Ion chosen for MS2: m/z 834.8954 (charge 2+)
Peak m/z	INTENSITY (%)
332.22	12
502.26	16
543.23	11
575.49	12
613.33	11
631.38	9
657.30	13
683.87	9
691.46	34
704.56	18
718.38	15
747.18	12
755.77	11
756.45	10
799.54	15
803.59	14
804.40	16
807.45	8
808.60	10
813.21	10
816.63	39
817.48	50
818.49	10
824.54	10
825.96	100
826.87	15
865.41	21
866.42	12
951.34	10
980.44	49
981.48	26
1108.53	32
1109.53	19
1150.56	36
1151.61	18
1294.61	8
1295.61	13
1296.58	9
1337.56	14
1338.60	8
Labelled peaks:
* 332.22 = y3 +GQK
* 502.26 = y5 +AV
* 631.38 = y6 +E
* 718.38 = y7 +S
* 865.41 = y8 +F
* 980.44 = y9 +D
* 1108.53 = y10 +K
* 1294.61 = y11 +W
* 691.46 = y12++ +S
* 755.77 = y13++ +E
* 804.40 = b7
* 951.34 = b8 +F
* 1337.56 = b12
* 613.33 = y6-H2O
* 543.23 = b5-H2O
* 825.96 = precursor-H2O++
* 866.42 = y8 isotope
* 981.48 = y9 isotope
* 1109.53 = y10 isotope
* 1338.60 = b12 isotope
Shortlist:
1) GTESWKDFSEAVGQK (confidence 0.99)
Modified residues: none | Precursor mass error: -1.7 ppm | Backbone bonds with an ion: 10 of 14 | Measured neutral mass: 1667.776 Da | Order not shown by the fragments: G1-T2, A11-V12, G13-K15

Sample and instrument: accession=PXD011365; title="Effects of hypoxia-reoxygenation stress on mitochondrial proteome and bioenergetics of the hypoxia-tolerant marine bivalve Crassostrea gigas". The biological source of the sample is Magallana gigas. The sample: material: gill mitochondria; extract: phosphoprotein-enriched mitochondrial proteins. For digestion, trypsin was used. Fragment m/z values are accurate only to about 0.5.